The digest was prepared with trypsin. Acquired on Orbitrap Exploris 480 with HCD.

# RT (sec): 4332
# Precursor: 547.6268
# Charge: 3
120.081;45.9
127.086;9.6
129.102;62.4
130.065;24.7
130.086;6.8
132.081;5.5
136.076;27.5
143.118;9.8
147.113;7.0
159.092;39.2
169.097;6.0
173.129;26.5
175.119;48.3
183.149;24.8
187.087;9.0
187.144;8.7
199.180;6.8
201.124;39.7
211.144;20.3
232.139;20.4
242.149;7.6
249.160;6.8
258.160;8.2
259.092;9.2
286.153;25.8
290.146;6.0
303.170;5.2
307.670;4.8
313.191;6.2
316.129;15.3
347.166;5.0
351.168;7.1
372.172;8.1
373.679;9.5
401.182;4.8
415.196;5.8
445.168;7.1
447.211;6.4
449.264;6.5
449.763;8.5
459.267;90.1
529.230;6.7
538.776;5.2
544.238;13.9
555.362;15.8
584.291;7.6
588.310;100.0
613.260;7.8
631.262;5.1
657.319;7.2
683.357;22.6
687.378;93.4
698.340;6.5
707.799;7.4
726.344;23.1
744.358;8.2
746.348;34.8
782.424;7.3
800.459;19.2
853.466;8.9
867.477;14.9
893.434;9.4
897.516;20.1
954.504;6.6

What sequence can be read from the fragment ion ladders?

For precursor m/z 547.6268 and charge 3+: neutral mass 1639.859 Da.

Start at 19.018 (water plus a proton) and follow the y series from the C-terminus:
y1 175.119: +156.101 = R
y 459.267: +284.148 = tentatively Q + R, order unknown
y 588.310: +129.043 = E
y 687.378: +99.068 = V
y 800.459: +113.081 = L/I
y 897.516: +97.057 = P
What is left from the last y ion to MH+: 743.35 = an unresolved gap

Start at 1.007 (a proton) and follow the b series from the N-terminus:
b2 286.153: +285.146 = tentatively E + R, or V + W, order unknown
b3 415.196: +129.043 = E
b4 544.238: +129.042 = E
b5 657.319: +113.081 = L/I
b6 744.358: +87.039 = S
b8 954.504: +210.146 = tentatively L/I + P, order unknown

Together the steps give <285.146>EELSPLVE<284.148>R, with each open stretch written as its mass. Mass does not tell L from I, so L stands for either.

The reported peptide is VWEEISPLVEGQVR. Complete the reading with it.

285.146: VW, 285.148 by calculation
284.148: GQV, 284.148 by calculation
Its calculated mass is 1639.857 Da, and the precursor gives 1639.859.

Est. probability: 0.99
Labelled peaks: imm W = 159.092; int IS-CO = 173.129; y1 = 175.119; int PL-CO = 183.149; int IS = 201.124; int PL = 211.144; a2 = 258.160; int EE = 259.092; b2 = 286.153; int WE = 316.129; b3 = 415.196; int WEE = 445.168; y8^2 = 449.264; y4 = 459.267; b4 = 544.238; y5 = 588.310; b5 = 657.319; y6 = 687.378; b6-H2O = 726.344; b6 = 744.358; y7 = 800.459; y8 = 897.516; b8 = 954.504